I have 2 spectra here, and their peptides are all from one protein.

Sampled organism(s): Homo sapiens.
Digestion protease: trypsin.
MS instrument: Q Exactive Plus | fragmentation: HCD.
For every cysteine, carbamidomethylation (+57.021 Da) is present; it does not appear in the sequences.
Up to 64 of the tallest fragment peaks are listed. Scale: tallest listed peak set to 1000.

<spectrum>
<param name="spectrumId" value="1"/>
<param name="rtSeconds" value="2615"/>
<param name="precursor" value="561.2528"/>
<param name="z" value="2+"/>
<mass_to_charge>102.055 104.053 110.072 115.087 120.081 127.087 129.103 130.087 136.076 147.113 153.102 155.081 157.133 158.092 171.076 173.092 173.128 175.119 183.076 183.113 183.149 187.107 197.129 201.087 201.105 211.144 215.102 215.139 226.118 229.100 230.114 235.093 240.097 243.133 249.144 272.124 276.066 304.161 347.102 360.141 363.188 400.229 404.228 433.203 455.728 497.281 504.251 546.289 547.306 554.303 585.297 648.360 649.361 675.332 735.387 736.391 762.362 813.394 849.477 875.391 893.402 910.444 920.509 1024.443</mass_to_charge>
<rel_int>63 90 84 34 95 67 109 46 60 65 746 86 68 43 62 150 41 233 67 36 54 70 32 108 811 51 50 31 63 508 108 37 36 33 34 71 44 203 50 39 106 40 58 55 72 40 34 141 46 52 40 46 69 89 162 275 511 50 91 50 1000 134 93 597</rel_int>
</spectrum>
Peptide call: PMMSELEER
Estimated probability: 0.99
Competing matches: none close
Fragment matches: y1 = 175.12 | y2 = 304.16 | y3 = 433.20 | y4 = 546.29 | y5 = 675.33 | y6 = 762.36 | y7 = 893.40 | y8 = 1024.44 | b2 = 229.10 | b3 = 360.14 | y1-NH3 = 158.09 | y7-H2O = 875.39 | a2 = 201.11 | internal EL-CO = 215.14 | internal EL = 243.13 | imm E = 102.06 | imm M = 104.05

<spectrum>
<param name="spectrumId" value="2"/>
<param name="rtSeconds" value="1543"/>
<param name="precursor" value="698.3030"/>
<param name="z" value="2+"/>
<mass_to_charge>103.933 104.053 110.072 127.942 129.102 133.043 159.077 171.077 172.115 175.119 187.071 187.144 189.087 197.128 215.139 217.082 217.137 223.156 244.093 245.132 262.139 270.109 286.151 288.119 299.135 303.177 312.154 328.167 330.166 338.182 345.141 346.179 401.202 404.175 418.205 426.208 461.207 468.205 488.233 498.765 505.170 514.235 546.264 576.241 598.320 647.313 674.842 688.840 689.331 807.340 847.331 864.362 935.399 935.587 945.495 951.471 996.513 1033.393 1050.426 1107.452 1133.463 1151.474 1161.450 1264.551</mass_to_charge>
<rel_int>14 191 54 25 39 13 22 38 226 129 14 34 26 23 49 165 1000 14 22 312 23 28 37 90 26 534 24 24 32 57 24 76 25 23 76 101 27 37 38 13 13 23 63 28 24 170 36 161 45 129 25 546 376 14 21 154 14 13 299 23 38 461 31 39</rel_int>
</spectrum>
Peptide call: MLTDAGCTQDQR
Estimated probability: 0.99
Competing matches: none close
Fragment matches: y1 = 175.12 | y2 = 303.18 | y3 = 418.21 | y4 = 546.26 | y5 = 647.31 | y6 = 807.34 | y6^2 = 404.18 | y7 = 864.36 | y8 = 935.40 | y8^2 = 468.21 | y9 = 1050.43 | y10 = 1151.47 | y10^2 = 576.24 | y11 = 1264.55 | b2 = 245.13 | b3 = 346.18 | b4 = 461.21 | y2-NH3 = 286.15 | y7-NH3 = 847.33 | y9-NH3 = 1033.39 | y10-H2O = 1133.46 | b3-H2O = 328.17 | b5-H2O = 514.24 | a2 = 217.14 | internal DA-CO = 159.08 | internal DA = 187.07 | internal LT-CO = 187.14 | internal TD-CO = 189.09 | internal LT-H2O = 197.13 | internal LT = 215.14 | internal TD = 217.08 | internal QD = 244.09 | internal TDA-H2O = 270.11 | internal TDA = 288.12 | internal LTD-H2O = 312.15 | internal LTD = 330.17 | internal TQD = 345.14 | internal LTDA = 401.20 | internal CTQD = 505.17 | imm M = 104.05 | imm C(cam) = 133.04

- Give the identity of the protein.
  Laminin subunit gamma-2 (LAMC2, Q13753).

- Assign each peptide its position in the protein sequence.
  MLTDAGCTQDQR (122-133), PMMSELEER (1140-1148).

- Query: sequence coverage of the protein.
  21 of 1193 residues, which is 2%.